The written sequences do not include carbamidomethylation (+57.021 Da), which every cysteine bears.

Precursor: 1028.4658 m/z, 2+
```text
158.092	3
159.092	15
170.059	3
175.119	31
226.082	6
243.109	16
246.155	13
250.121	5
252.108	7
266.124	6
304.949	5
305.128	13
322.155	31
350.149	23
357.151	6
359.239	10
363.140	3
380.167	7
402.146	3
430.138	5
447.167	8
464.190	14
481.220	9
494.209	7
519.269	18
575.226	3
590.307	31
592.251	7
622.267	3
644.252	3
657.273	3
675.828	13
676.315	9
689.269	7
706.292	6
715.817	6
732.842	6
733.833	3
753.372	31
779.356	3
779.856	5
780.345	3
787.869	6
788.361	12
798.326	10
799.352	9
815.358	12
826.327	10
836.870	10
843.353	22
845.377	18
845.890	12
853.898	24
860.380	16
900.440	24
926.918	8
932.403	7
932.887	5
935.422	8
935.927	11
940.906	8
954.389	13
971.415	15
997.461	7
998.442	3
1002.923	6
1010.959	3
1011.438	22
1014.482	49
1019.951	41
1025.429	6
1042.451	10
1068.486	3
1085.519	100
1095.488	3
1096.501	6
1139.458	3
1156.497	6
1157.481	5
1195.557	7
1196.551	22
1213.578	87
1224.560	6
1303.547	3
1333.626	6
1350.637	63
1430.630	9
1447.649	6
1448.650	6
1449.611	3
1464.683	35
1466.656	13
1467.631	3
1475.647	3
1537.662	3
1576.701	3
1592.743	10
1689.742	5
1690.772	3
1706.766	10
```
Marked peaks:
- y1 +R, 175.119
- y2 +A, 246.155
- y3 +L, 359.239
- y4 +C, 519.269
- y5 +A, 590.307
- y6 +Y, 753.372
- y7 +F, 900.440
- y8 +N, 1014.482
- y9 +A, 1085.519
- y10 +Q, 1213.578
- y11 +H, 1350.637
- y11²⁺, 675.828
- y12 +N, 1464.683
- y12²⁺, 732.842
- y13 +Q, 1592.743
- y14 +N, 1706.766
- y14²⁺, 853.898
- y15²⁺ +Y, 935.422
- b2 +WY, 350.149
- b3 +N, 464.190
- b4 +Q, 592.251
- b5 +N, 706.292
- b6 +H, 843.353
- b7 +Q, 971.415
- b8 +A, 1042.451
- b9 +N, 1156.497
- b10 +F, 1303.547
- b12 +YA, 1537.662
- y1-NH3, 158.092
- y8-NH3, 997.461
- y9-NH3, 1068.486
- y10-NH3, 1196.551
- y11-NH3, 1333.626
- y12-NH3, 1447.649
- y13-NH3²⁺, 788.361
- y14-NH3, 1689.742
- y14-NH3²⁺, 845.377
- y15-NH3²⁺, 926.918
- b3-NH3, 447.167
- b4-NH3, 575.226
- b5-NH3, 689.269
- b6-NH3, 826.327
- b7-NH3, 954.389
- b8-NH3, 1025.429
- b9-NH3, 1139.458
- b11-NH3, 1449.611
- b15-H2O²⁺, 932.403
- b15-NH3²⁺, 932.887
- a2, 322.155
- a6, 815.358
- prec-NH3²⁺, 1019.951
- NQ internal, 243.109
- NH internal, 252.108
- HQ internal, 266.124
- NQN internal, 357.151
- QNH internal, 380.167
- NQNH internal, 494.209
- W immonium, 159.092
- y15²⁺ 13C, 935.927
- y12-NH3 13C, 1448.650
Assignment: WYNQNHQANFYACLAR [near certain, 99%]
Molecular formula: C92H126N28O25S
Mass error: +0.0 ppm
Share of listed intensity explained: 80%
Protein: Secreted protein (DPMN_123999, A0A9D4GVC5)
Position in protein: 79-94
Observed mass: 2054.917 Da

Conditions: organism=Dreissena polymorpha. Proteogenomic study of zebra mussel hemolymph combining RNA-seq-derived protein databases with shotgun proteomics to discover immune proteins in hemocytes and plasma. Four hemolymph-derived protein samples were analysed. The protease here was trypsin. Instrument of acquisition: Q Exactive.